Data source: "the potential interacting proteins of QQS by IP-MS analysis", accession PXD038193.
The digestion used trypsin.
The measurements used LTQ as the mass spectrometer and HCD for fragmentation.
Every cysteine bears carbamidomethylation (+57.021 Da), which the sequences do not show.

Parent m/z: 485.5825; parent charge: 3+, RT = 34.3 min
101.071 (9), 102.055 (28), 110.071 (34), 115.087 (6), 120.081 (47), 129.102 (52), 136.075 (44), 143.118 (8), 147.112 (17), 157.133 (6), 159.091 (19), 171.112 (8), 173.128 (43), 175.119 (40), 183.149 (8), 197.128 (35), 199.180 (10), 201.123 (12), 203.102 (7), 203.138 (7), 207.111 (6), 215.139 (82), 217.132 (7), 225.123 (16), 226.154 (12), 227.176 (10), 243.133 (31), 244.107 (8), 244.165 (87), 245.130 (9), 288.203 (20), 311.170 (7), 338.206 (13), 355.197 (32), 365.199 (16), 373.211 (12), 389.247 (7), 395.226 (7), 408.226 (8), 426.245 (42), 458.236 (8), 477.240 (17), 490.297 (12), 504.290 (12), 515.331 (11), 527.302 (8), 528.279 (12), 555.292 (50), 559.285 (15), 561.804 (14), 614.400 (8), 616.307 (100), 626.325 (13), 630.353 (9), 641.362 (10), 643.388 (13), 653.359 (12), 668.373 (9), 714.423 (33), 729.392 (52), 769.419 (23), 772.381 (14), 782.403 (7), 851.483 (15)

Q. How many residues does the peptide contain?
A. Length: 12 residues.

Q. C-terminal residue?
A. The residue is arginine (R).

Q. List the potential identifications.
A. TVQCALEYTTLR
Chance of being right: 99%
Runners-up: none close

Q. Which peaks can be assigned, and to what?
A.
- imm. Y, 136.075
- a2, 173.128
- y1, 175.119
- imm. E, 102.055
- y2, 288.203
- y5, 653.359
- b2, 201.123
- y4, 490.297
- imm. Q, 101.071
- y6, 782.403
- y3, 389.247
- b3-H2O, 311.170
Likely interfering peptide: EAKPFIEDGVHAQNLIR [z=4] - y4 515.331, y5 643.388, y6 714.423, y7 851.483